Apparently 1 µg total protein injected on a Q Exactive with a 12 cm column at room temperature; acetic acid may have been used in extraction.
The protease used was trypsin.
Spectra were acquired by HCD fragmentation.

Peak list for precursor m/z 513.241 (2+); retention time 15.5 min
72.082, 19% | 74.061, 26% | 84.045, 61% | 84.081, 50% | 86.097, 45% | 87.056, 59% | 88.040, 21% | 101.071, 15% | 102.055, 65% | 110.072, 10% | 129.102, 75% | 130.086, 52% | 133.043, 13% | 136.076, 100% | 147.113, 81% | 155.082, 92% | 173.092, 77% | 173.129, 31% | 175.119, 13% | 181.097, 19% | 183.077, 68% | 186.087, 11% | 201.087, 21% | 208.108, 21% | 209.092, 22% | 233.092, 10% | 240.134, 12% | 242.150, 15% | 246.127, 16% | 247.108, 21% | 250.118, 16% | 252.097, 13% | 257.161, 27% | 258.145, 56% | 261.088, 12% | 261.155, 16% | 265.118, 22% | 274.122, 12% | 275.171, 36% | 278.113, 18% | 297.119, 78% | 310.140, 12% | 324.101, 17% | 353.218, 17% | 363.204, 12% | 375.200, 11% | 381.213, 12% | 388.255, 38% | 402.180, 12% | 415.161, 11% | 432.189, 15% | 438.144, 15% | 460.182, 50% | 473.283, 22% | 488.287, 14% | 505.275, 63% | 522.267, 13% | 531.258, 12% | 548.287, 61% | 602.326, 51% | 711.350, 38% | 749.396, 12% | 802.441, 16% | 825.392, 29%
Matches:
1) EANYC(cam)LQK: secure, 99%
Chemical formula: C43H68N12O15S
Calculated monoisotopic mass: 1024.4648 Da
Share of listed intensity explained: 67%
Cleavages seen: 6 of 7
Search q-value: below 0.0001
Precursor neutral mass: 1024.467 Da
Assigned peaks:
72.082, 19% ? | 74.061, 26% ? | 84.045, 61% imm(E-H2O) | 84.081, 50% imm(K-NH3) | 86.097, 45% imm(L/I) | 87.056, 59% imm(N) | 88.040, 21% ? | 101.071, 15% imm(Q) | 102.055, 65% a1+ | 110.072, 10% ? | 129.102, 75% y1-H2O+ | 130.086, 52% y1-NH3+ | 133.043, 13% imm(C(cam)) | 136.076, 100% imm(Y) | 147.113, 81% y1+ | 155.082, 92% ? | 173.092, 77% a2+ | 173.129, 31% ? | 175.119, 13% ? | 181.097, 19% ? | 183.077, 68% b2-H2O+ | 186.087, 11% int(AN) | 201.087, 21% b2+ | 208.108, 21% ? | 209.092, 22% ? | 233.092, 10% ? | 240.134, 12% ? | 242.150, 15% int(LQ) | 246.127, 16% int(C(cam)L-CO) | 247.108, 21% ? | 250.118, 16% int(NY-CO) | 252.097, 13% ? | 257.161, 27% y2-H2O+ | 258.145, 56% y2-NH3+ | 261.088, 12% ? | 261.155, 16% ? | 265.118, 22% ? | 274.122, 12% int(C(cam)L) | 275.171, 36% y2+ | 278.113, 18% int(NY) | 297.119, 78% b3-H2O+ | 310.140, 12% ? | 324.101, 17% int(YC(cam)) | 353.218, 17% ? | 363.204, 12% ? | 375.200, 11% ? | 381.213, 12% ? | 388.255, 38% y3+ | 402.180, 12% int(C(cam)LQ) | 415.161, 11% ? | 432.189, 15% ? | 438.144, 15% int(NYC(cam)) | 460.182, 50% b4-H2O+ | 473.283, 22% ? | 488.287, 14% ? | 505.275, 63% ? | 522.267, 13% ? | 531.258, 12% y4-NH3+ | 548.287, 61% y4+ | 602.326, 51% ? | 711.350, 38% y5+ | 749.396, 12% ? | 802.441, 16% ? | 825.392, 29% y6+